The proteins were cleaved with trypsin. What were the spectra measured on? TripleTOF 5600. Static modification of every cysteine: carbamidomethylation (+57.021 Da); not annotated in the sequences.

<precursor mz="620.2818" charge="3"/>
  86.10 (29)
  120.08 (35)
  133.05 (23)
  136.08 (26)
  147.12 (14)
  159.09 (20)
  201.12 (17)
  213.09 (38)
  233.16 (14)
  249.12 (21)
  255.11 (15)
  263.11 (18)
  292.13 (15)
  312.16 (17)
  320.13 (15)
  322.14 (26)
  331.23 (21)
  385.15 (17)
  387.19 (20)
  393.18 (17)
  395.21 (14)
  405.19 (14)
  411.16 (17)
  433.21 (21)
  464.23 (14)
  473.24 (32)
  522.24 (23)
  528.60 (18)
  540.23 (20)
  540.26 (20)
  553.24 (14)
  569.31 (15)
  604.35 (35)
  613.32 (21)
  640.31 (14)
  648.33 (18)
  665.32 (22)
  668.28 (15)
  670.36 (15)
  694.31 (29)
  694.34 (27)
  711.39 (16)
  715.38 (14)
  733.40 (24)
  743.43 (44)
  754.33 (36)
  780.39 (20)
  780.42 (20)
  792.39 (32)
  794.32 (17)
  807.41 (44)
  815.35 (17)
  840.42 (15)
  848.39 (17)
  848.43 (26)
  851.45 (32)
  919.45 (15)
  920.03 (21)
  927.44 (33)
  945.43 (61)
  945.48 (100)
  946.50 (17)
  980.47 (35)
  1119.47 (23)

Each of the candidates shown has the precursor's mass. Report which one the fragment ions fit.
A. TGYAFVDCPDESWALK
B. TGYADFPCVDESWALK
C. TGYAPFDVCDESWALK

A
Number of matched b and y ions: 9 for A, 6 for B and 6 for C.

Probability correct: 99%
Peak annotations: {"immonium L/I": 86.10, "immonium F": 120.08, "immonium Y": 136.08, "immonium W": 159.09, "int GYA": 292.13, "b3": 322.14, "y3": 331.23, "b4": 393.18, "int AFVD": 433.21, "y8-18(2+)": 464.23, "y8(2+)": 473.24, "b5-18": 522.24, "y5": 604.35, "y6-18": 715.38, "y6": 733.40, "b7": 754.33, "y7": 848.43, "y8": 945.48}